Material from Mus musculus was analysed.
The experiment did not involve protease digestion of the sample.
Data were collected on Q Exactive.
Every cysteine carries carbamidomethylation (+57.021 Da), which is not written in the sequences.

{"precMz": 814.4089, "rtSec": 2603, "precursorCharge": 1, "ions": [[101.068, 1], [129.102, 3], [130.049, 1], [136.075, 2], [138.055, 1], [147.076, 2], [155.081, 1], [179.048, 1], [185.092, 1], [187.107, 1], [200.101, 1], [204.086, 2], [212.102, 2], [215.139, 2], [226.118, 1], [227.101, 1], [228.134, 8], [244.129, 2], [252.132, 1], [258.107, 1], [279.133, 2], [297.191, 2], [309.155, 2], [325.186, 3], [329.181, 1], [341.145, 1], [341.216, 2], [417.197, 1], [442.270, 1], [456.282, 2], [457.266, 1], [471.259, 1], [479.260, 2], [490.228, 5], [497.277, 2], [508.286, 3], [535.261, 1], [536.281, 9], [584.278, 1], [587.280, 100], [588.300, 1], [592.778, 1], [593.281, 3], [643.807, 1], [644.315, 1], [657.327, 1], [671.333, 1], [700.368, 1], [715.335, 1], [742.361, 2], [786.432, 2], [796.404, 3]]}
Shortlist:
1. GGIPPGGPY | 0.98
PTMs: none
Chemical formula: C38H55N9O11
Monoisotopic mass: 813.4021 Da
Precursor error: -0.6 ppm
Explained intensity: 72%
Bonds covered: 5 of 8
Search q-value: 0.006
Source protein: Peflin (Pef1, Q8BFY6)
Observed mass: 813.402 Da
Residues whose order the peaks leave open: P5-G6, P8-Y9
Peaks accounted for:
Imm-Y: 136.08
internal PG: 155.08
internal PGG: 212.10
b3: 228.13
internal PPG: 252.13
y2: 279.13
a4: 297.19
internal PPGG: 309.16
b4: 325.19
b6: 479.26
y5: 490.23
a7: 508.29
b7: 536.28
y6: 587.28
y7: 700.37